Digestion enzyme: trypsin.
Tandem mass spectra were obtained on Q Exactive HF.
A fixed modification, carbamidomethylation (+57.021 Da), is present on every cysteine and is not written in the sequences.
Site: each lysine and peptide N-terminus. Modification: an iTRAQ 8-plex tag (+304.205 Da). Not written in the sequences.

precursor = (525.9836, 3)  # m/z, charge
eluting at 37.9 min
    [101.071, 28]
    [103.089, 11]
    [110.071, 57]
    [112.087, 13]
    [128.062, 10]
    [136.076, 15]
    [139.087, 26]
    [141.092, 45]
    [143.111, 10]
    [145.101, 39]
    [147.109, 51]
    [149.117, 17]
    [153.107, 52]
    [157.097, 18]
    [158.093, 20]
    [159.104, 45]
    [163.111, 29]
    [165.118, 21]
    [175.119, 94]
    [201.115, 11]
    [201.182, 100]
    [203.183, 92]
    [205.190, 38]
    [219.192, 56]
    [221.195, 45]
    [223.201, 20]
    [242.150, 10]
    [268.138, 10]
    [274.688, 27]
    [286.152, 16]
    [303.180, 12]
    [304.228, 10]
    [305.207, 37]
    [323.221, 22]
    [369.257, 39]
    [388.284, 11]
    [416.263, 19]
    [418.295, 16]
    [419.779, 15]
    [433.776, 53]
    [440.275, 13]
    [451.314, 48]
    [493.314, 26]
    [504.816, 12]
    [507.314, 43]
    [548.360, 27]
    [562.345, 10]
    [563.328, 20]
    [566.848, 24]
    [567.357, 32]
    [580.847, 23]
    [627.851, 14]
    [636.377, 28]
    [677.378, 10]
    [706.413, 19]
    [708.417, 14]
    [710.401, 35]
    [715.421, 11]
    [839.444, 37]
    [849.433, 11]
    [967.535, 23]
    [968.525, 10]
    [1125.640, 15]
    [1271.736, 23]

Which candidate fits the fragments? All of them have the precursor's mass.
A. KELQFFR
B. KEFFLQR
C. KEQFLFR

B.

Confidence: confident, 99%
Peaks accounted for: imm. Q at 101.071, imm. R-NH3 at 112.087, y1-NH3 at 158.093, y1 at 175.119, y2-NH3 at 286.152, y2 at 303.180, b1++ at 369.257, y3 at 416.263, b2++ at 433.776, b3++ at 507.314, y4 at 563.328, b4++ at 580.847, y5 at 710.401, y6 at 839.444